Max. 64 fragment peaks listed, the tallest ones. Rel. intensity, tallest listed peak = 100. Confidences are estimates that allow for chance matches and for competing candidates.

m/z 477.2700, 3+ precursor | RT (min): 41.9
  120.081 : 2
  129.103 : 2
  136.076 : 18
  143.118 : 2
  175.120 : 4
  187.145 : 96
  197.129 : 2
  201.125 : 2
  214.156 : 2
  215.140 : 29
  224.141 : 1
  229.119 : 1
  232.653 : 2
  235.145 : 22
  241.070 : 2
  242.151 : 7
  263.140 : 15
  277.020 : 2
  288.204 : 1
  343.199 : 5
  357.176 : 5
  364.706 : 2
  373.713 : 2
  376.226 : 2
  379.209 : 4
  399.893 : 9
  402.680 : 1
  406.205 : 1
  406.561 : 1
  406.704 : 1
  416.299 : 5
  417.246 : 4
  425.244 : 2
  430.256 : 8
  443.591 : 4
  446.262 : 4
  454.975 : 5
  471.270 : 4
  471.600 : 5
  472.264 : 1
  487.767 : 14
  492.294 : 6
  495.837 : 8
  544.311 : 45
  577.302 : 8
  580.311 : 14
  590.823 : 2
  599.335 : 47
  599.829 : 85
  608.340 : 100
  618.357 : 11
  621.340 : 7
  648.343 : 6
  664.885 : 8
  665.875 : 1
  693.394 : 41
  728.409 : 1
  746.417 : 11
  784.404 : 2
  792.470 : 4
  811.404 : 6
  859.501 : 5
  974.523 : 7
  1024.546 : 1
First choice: TLQLDIQSDKIR (very likely, 90%)
PTMs: none; Formula: C61H108N18O21; Explained intensity: 71%; From protein: Ubiquitin carboxyl-terminal hydrolase 10 (USP10, Q14694); Protein positions: 630-641; Species: Homo sapiens; Precursor neutral mass: 1428.788 Da; Order not fixed by the main ion series: S8-D9
Fragment ions: 608.340 y10^2, 187.145 a2, 599.829 y10-17^2, 599.335 y10-18^2, 544.311 y9^2, 215.140 b2, 487.767 y8^2, 618.357 y5, 746.417 y6, 430.256 y7^2, 664.885 y11^2, 974.523 y8, 242.151 LQ internal, 416.299 y3, 343.199 b3, 471.600 p-17^3, 859.501 y7, 357.176 QLD internal, 471.270 p-18^3, 175.120 y1, 443.591 y11^3, 197.129 b2-18, 373.713 y6^2, 214.156 LQ-28 internal, 201.125 LD-28 internal, 364.706 y6-18^2, 229.119 LD internal, 728.409 y6-18, 288.204 y2

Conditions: Species of origin: Homo sapiens. Fragmentation by HCD.